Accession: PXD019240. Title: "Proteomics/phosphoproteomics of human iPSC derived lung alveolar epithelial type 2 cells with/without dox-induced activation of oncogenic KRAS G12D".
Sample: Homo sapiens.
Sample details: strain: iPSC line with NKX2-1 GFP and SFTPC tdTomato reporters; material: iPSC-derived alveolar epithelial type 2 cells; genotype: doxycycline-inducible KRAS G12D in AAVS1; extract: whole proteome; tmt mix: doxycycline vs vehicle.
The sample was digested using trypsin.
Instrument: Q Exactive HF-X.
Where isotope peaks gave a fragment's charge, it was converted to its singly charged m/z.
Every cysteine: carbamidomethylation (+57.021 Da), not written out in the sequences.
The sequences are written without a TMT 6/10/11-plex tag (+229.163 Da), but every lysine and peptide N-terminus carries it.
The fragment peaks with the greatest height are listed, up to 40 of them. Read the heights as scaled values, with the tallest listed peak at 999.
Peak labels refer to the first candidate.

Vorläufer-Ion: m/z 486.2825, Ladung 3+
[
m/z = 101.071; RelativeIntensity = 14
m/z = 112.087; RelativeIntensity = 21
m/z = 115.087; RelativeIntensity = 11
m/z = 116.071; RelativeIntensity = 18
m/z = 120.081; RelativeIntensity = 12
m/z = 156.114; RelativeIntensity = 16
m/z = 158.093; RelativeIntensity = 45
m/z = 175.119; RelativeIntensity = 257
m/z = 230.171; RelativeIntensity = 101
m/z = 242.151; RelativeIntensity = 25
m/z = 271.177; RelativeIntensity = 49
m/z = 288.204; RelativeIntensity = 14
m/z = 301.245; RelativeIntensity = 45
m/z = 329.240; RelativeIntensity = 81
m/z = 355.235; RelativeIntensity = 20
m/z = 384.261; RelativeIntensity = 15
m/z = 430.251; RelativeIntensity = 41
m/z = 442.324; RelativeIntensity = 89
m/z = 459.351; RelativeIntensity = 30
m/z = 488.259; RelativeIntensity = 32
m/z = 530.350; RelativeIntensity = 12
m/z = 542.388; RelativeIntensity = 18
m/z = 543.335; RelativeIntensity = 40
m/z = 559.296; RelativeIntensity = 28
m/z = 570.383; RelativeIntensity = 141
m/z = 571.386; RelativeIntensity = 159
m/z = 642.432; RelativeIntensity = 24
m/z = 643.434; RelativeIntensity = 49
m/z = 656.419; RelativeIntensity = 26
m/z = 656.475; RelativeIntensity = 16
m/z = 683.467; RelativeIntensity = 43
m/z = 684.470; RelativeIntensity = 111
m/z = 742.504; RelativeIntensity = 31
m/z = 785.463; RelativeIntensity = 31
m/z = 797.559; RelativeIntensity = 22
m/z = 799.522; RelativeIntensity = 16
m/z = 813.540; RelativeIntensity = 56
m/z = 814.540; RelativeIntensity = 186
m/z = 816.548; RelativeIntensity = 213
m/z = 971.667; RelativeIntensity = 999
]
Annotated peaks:
175.119 y1 +R
488.259 y5
559.296 y6 +A
430.251 b2 +AE
543.335 b3 +I
656.419 b4 +L
785.463 b5 +E
158.093 y1-NH3
112.087 imm. R-NH3
230.171 intact tag
Suggested sequence: AEILELAGNAAR [0.99]
PTMs: only the fixed ones
Theoretical neutral mass: 1455.8248 Da
Precursor error: +0.6 ppm
Explained intensity: 20%
Precursor neutral mass: 1455.826 Da
Peptide ends: one end was not made by the enzyme
Order not shown by the fragments: A1-E2, G8-A11